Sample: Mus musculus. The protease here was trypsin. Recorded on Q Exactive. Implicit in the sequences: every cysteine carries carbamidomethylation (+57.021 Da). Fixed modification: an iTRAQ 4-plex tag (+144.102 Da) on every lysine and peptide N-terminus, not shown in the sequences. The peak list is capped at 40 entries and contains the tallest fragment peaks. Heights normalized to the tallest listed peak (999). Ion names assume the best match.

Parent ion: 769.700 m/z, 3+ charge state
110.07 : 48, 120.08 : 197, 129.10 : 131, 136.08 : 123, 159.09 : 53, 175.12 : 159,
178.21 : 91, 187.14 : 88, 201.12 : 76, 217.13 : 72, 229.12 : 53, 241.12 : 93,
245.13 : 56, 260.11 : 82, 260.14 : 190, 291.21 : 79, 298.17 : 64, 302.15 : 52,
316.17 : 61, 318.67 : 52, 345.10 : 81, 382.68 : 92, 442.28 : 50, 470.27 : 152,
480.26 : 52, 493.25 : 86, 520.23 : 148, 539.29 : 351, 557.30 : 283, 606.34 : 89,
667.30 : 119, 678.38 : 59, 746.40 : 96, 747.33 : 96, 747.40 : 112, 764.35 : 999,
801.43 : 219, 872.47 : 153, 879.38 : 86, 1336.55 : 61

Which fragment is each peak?
175.12 (y1 +R) | 520.23 (y4 +GCQ) | 667.30 (y5 +F) | 764.35 (y6 +P) | 382.68 (y6²⁺) | 879.38 (y7 +D) | 1336.55 (y12) | 260.14 (b1 +D) | 470.27 (b3 +PL) | 557.30 (b4 +S) | 801.43 (b6 +PF) | 872.47 (b7 +A) | 747.33 (y6-NH3) | 539.29 (b4-H2O) | 442.28 (a3) | 201.12 (int LS) | 217.13 (int PF-CO) | 229.12 (int DL) | 245.13 (int PF) | 298.17 (int PLS) | 302.15 (int PFG) | 316.17 (int PFA) | 345.10 (int GGDD) | 120.08 (imm F)

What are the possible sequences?
DPLSPFAVGGDDLDPFGCQR
Confidence: very high
Next best: none

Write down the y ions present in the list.
y1, y4, y5, y6, y7 and y12.

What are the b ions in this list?
b1, b3, b4, b6 and b7.

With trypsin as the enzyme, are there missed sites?
No missed cleavages.